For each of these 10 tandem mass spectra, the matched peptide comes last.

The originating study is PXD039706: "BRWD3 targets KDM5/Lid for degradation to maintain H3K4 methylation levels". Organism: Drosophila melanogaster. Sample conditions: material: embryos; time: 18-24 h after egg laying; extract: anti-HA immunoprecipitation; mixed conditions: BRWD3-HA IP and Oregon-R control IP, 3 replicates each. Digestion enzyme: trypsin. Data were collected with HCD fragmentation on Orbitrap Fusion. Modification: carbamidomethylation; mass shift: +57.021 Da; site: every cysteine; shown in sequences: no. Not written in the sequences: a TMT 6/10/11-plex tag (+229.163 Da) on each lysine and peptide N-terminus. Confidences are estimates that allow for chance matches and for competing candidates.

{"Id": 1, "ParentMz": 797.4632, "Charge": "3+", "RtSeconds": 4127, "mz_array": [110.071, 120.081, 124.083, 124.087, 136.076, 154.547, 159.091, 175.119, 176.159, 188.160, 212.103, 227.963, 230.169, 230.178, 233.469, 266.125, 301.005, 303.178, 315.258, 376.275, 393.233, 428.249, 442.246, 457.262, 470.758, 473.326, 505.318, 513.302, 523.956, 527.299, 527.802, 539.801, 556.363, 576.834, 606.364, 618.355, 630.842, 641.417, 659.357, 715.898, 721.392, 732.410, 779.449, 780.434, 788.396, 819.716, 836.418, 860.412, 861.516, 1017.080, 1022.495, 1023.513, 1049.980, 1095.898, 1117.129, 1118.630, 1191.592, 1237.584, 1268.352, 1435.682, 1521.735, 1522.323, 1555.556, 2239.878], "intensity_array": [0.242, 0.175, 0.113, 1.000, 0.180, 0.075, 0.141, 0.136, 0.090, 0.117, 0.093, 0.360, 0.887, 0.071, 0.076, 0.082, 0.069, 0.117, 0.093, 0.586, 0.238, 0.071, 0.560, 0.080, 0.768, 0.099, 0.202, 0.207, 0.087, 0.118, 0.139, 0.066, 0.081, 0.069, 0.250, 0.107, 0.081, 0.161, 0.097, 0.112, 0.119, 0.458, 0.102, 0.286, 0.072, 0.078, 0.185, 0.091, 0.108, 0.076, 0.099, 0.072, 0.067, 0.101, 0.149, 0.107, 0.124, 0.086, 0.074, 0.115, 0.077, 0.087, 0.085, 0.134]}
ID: QSDLDKDGLVSGLEVK
Chance of being right: 85%
Also possible: nothing close
Calculated mass: 2389.3673 Da
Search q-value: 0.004
Peaks accounted for:
mz,ion
230.169,tag ion
376.275,y(1)
630.842,b(7) 2+
659.357,b(8) 2+
715.898,b(9) 2+
788.396,b(5)
861.516,y(6)
1017.080,y(15) 2+

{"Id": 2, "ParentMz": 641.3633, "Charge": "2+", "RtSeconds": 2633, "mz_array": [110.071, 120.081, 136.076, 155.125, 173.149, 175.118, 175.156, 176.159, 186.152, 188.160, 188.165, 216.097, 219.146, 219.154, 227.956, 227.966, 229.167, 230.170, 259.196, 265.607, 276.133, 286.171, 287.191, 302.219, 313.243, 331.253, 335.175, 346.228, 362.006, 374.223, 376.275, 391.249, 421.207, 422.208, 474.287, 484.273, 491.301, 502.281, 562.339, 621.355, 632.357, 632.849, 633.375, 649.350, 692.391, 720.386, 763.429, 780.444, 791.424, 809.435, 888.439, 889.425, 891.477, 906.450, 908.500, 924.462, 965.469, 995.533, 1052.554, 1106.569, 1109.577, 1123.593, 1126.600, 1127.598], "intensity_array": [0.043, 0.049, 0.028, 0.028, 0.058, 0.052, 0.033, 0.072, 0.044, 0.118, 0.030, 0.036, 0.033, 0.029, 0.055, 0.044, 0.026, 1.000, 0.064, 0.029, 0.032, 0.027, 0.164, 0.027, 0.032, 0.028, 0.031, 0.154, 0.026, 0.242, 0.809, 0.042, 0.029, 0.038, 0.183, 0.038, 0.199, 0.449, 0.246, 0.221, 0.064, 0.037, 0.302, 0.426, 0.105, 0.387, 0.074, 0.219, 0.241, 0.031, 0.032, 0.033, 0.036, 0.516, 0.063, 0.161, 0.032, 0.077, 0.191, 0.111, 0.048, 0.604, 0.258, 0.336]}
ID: GSQFAADK
Chance of being right: 99%
Also possible: nothing close
Calculated mass: 1280.7130 Da
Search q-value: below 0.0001
Peaks accounted for:
mz,ion
120.081,immonium F
216.097,internal-SQ
230.170,tag ion
259.196,a(1)
276.133,internal-QF
287.191,b(1)
346.228,a(2)
374.223,b(2)
376.275,y(1)
474.287,a(3)
484.273,b(3)-H2O
491.301,y(2)
502.281,b(3)
562.339,y(3)
621.355,a(4)
632.357,precursor-H2O 2+
632.849,precursor-NH3 2+
633.375,y(4)
649.350,b(4)
692.391,a(5)
720.386,b(5)
763.429,a(6)
780.444,y(5)
791.424,b(6)
888.439,b(7)-H2O
889.425,b(7)-NH3
891.477,y(6)-NH3
906.450,b(7)
908.500,y(6)
995.533,y(7)

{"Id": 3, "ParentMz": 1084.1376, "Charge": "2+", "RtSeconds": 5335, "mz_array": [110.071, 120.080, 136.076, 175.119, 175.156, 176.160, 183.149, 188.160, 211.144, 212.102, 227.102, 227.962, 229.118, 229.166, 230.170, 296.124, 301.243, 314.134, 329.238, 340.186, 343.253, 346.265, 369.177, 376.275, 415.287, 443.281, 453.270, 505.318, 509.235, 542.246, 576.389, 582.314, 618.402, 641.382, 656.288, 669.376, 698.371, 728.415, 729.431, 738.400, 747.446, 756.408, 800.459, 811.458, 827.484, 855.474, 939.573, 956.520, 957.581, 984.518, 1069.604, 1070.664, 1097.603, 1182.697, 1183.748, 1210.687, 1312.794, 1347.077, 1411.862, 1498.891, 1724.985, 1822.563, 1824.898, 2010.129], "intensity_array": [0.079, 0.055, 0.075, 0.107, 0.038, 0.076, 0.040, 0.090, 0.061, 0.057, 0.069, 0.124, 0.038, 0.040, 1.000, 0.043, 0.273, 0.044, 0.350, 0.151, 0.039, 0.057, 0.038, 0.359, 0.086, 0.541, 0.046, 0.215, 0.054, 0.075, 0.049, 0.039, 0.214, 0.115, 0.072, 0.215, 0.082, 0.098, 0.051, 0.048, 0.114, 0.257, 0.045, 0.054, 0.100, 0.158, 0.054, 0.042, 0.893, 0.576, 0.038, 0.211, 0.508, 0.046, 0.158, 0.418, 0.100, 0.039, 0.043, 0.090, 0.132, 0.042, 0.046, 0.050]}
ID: VNPESVELLPLEIEK
Chance of being right: 99%
Also possible: nothing close
Calculated mass: 2166.2553 Da
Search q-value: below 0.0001
Peaks accounted for:
mz,ion
183.149,internal-LP-CO
211.144,internal-LP
212.102,internal-NP
227.102,internal-PE
229.118,internal-VE
230.170,tag ion
296.124,internal-PES-H2O
301.243,a(1)
314.134,internal-PES
329.238,b(1)
340.186,internal-PLE
376.275,y(1)
415.287,a(2)
443.281,b(2)
453.270,internal-ELLP
505.318,y(2)
542.246,internal-PESVE
582.314,internal-PLEIE
618.402,y(3)
641.382,a(4)
669.376,b(4)
728.415,a(5)
729.431,y(4)-H2O
738.400,b(5)-H2O
747.446,y(4)
756.408,b(5)
827.484,a(6)
855.474,b(6)
939.573,y(6)-H2O
956.520,a(7)
957.581,y(6)
984.518,b(7)
1069.604,a(8)
1070.664,y(7)
1097.603,b(8)
1182.697,a(9)
1183.748,y(8)
1210.687,b(9)
1312.794,y(9)
1411.862,y(10)
1498.891,y(11)
1724.985,y(13)

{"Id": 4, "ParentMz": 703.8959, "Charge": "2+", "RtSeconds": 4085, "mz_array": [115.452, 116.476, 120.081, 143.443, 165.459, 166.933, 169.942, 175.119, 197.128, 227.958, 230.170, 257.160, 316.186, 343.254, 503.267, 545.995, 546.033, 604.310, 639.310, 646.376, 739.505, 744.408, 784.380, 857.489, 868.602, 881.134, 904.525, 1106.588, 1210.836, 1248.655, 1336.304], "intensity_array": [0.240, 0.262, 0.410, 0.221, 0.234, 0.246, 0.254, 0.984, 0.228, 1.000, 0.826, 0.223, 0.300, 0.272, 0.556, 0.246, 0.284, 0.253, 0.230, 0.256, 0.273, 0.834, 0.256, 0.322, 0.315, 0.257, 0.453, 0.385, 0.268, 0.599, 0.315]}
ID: ASDIQLEFVR
Chance of being right: 99%
Also possible: nothing close
Calculated mass: 1405.7768 Da
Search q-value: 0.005
Peaks accounted for:
mz,ion
120.081,immonium F
175.119,y(1)
230.170,tag ion
257.160,y(2)-NH3
503.267,b(3)
744.408,b(5)
857.489,b(6)
904.525,y(7)
1106.588,y(9)

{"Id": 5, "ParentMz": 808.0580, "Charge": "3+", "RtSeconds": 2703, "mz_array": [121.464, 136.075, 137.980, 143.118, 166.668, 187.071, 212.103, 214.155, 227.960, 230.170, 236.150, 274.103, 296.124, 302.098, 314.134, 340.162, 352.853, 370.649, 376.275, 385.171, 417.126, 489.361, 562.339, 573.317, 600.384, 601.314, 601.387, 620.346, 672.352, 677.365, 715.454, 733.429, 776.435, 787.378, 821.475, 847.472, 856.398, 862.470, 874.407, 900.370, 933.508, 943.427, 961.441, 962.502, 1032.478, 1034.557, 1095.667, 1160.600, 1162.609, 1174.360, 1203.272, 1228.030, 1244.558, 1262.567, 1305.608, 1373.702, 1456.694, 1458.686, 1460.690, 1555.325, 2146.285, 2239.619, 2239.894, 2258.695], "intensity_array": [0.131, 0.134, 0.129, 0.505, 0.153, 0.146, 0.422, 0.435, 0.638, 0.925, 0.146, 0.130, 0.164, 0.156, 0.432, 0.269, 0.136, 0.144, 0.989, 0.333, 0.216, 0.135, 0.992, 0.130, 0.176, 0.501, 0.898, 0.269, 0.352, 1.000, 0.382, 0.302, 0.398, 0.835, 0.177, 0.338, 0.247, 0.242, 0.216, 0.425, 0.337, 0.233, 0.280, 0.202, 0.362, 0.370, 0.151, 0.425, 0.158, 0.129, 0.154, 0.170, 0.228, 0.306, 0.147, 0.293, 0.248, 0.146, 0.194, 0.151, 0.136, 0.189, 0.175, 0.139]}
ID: ENGAADSSATEPTDAVDGEK
Chance of being right: 99%
Also possible: nothing close
Calculated mass: 2421.1549 Da
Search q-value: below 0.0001
Peaks accounted for:
mz,ion
187.071,internal-AD
230.170,tag ion
274.103,internal-ADS
296.124,internal-PTD-H2O
302.098,internal-DGE
314.134,internal-PTD
376.275,y(1)
385.171,internal-PTDA
562.339,y(3)
573.317,a(4)
601.314,b(4)
672.352,b(5)
677.365,y(4)
776.435,y(5)
787.378,b(6)
847.472,y(6)
856.398,b(7)-H2O
874.407,b(7)
943.427,b(8)-H2O
961.441,b(8)
962.502,y(7)
1032.478,b(9)
1160.600,y(9)
1244.558,b(11)-H2O
1262.567,b(11)

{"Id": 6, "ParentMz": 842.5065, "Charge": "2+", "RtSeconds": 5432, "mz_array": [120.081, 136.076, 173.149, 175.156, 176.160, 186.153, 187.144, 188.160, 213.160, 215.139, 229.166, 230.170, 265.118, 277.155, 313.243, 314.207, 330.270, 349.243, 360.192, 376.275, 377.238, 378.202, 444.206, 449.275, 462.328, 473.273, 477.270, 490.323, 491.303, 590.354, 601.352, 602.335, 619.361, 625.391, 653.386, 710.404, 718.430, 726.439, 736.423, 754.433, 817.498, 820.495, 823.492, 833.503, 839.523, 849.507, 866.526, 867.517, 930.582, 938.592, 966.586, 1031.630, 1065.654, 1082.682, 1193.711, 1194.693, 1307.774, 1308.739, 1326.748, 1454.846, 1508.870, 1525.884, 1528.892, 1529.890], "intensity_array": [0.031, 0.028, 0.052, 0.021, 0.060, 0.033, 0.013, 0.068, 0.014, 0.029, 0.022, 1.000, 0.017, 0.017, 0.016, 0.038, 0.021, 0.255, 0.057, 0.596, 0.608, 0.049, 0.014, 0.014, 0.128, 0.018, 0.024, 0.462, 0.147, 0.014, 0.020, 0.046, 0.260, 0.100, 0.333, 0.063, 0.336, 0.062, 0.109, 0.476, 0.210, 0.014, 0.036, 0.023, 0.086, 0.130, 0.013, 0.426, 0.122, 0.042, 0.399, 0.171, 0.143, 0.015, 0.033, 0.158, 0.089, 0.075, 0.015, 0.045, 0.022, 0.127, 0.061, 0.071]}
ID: FLYTLVVQDK
Chance of being right: 99%
Also possible: nothing close
Calculated mass: 1683.0013 Da
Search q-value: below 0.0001
Peaks accounted for:
mz,ion
120.081,immonium F
136.076,immonium Y
187.144,internal-TL-CO
213.160,internal-LV
215.139,internal-TL
230.170,tag ion
265.118,internal-YT
277.155,internal-LY
314.207,internal-TLV
349.243,a(1)
360.192,internal-LYT-H2O
376.275,y(1)
377.238,b(1)
378.202,internal-LYT
462.328,a(2)
477.270,internal-YTLV
490.323,b(2)
491.303,y(2)
601.352,y(3)-H2O
602.335,y(3)-NH3
619.361,y(3)
625.391,a(3)
653.386,b(3)
718.430,y(4)
726.439,a(4)
736.423,b(4)-H2O
754.433,b(4)
817.498,y(5)
833.503,precursor-H2O 2+
839.523,a(5)
849.507,b(5)-H2O
867.517,b(5)
930.582,y(6)
938.592,a(6)
966.586,b(6)
1031.630,y(7)
1065.654,b(7)
1193.711,b(8)
1194.693,y(8)
1307.774,y(9)
1308.739,b(9)

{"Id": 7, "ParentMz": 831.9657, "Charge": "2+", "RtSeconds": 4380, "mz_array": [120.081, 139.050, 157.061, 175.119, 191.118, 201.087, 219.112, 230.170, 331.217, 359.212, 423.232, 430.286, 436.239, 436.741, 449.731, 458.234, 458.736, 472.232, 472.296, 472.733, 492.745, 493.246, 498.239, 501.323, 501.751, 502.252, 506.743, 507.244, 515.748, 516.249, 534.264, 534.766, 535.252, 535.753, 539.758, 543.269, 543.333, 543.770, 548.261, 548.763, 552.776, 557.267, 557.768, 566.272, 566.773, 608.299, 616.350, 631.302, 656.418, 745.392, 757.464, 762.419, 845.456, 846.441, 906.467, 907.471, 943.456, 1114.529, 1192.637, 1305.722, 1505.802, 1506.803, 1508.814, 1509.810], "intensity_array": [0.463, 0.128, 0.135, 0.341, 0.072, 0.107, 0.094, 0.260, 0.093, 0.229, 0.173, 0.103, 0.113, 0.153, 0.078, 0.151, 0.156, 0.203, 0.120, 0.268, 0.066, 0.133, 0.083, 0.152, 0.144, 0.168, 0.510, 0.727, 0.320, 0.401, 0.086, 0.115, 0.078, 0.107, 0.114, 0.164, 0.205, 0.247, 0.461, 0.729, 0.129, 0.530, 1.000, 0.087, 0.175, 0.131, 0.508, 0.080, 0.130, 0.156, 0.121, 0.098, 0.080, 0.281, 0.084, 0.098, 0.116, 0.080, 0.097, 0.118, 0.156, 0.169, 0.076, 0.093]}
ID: ELALTPSVVSFDR
Chance of being right: 90%
Also possible: nothing close
Calculated mass: 1661.9191 Da
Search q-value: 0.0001
Peaks accounted for:
mz,ion
120.081,immonium F
175.119,y(1)
230.170,tag ion
331.217,a(1)
359.212,b(1)
472.296,b(2)
543.333,b(3)
656.418,b(4)
757.464,b(5)
906.467,y(8)

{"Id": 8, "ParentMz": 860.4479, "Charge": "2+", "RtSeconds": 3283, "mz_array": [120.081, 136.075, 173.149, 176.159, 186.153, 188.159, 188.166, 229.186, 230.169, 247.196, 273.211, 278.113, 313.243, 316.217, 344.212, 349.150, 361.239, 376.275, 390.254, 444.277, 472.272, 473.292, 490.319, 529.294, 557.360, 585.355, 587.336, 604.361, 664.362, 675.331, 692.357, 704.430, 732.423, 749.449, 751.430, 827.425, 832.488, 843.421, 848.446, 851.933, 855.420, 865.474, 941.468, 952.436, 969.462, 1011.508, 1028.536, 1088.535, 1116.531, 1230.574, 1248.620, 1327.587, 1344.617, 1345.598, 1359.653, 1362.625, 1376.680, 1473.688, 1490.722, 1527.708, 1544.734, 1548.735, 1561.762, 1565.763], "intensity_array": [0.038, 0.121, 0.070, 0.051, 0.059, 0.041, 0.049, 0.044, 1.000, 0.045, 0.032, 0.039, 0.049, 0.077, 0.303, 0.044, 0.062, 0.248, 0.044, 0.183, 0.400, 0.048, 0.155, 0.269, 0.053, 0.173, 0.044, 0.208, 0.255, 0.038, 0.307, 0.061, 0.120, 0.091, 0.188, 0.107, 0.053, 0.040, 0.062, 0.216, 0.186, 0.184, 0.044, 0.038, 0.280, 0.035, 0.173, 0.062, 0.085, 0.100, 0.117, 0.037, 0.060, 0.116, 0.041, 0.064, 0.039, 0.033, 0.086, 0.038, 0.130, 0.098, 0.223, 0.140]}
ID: NQGYYNFNNK
Chance of being right: 99%
Also possible: nothing close
Calculated mass: 1718.8782 Da
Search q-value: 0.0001
Peaks accounted for:
mz,ion
120.081,immonium F
136.075,immonium Y
230.169,tag ion
278.113,internal-YN
316.217,a(1)
344.212,b(1)
349.150,internal-QGY
376.275,y(1)
444.277,a(2)
472.272,b(2)
473.292,y(2)-NH3
490.319,y(2)
529.294,b(3)
587.336,y(3)-NH3
604.361,y(3)
664.362,a(4)
675.331,b(4)-NH3
692.357,b(4)
751.430,y(4)
827.425,a(5)
848.446,y(5)-NH3
851.933,precursor-NH3 2+
855.420,b(5)
865.474,y(5)
941.468,a(6)
952.436,b(6)-NH3
969.462,b(6)
1011.508,y(6)-NH3
1028.536,y(6)
1088.535,a(7)
1116.531,b(7)
1230.574,b(8)
1248.620,y(8)
1327.587,b(9)-NH3
1344.617,b(9)
1359.653,y(9)-NH3
1376.680,y(9)

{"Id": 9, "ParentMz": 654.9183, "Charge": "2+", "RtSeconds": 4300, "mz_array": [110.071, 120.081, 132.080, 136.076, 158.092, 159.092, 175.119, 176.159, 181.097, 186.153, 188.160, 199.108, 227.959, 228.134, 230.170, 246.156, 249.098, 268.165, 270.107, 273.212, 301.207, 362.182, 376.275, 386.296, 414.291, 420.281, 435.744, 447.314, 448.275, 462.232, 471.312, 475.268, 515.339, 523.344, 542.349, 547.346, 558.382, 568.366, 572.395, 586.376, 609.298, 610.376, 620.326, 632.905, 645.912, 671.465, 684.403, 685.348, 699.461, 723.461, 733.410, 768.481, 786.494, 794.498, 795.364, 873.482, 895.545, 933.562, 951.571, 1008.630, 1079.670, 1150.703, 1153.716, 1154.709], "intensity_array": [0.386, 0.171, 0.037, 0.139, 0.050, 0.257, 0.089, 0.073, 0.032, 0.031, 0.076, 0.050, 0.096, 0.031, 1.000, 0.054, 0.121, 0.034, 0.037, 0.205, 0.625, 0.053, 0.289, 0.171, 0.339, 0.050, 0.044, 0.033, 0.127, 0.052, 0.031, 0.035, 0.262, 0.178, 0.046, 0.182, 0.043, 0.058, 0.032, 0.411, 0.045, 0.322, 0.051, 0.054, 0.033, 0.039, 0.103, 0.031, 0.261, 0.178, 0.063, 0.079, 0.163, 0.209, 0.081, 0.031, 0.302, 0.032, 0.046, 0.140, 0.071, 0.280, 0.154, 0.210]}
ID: AITALSFK
Chance of being right: 99%
Also possible: nothing close
Calculated mass: 1307.8219 Da
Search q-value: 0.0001
Peaks accounted for:
mz,ion
120.081,immonium F
230.170,tag ion
273.212,a(1)
301.207,b(1)
376.275,y(1)
386.296,a(2)
414.291,b(2)
448.275,y(6) 2+
515.339,b(3)
523.344,y(2)
558.382,a(4)
568.366,b(4)-H2O
586.376,b(4)
610.376,y(3)
645.912,precursor-H2O 2+
671.465,a(5)
699.461,b(5)
723.461,y(4)
768.481,b(6)-H2O
786.494,b(6)
794.498,y(5)
895.545,y(6)
933.562,b(7)
1008.630,y(7)

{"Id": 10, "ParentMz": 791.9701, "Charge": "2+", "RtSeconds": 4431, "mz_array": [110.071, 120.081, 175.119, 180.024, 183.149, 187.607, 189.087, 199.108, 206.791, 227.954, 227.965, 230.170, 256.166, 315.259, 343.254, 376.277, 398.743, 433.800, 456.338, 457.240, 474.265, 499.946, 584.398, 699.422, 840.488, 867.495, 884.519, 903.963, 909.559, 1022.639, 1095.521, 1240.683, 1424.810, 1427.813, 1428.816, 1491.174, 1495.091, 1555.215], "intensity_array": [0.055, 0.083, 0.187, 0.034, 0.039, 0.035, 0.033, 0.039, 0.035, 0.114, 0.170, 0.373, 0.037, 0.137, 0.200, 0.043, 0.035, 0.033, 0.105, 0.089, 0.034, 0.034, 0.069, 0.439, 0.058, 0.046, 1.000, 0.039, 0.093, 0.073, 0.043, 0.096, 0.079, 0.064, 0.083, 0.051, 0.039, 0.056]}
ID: LLQDPLLSPTTR
Chance of being right: 99%
Also possible: nothing close
Calculated mass: 1581.9293 Da
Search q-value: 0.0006
Peaks accounted for:
mz,ion
175.119,y(1)
199.108,internal-PT
230.170,tag ion
315.259,a(1)
343.254,b(1)
456.338,b(2)
457.240,y(4)-NH3
474.265,y(4)
584.398,b(3)
699.422,b(4)
867.495,y(8)-NH3
884.519,y(8)
909.559,b(6)
1022.639,b(7)
1240.683,y(11)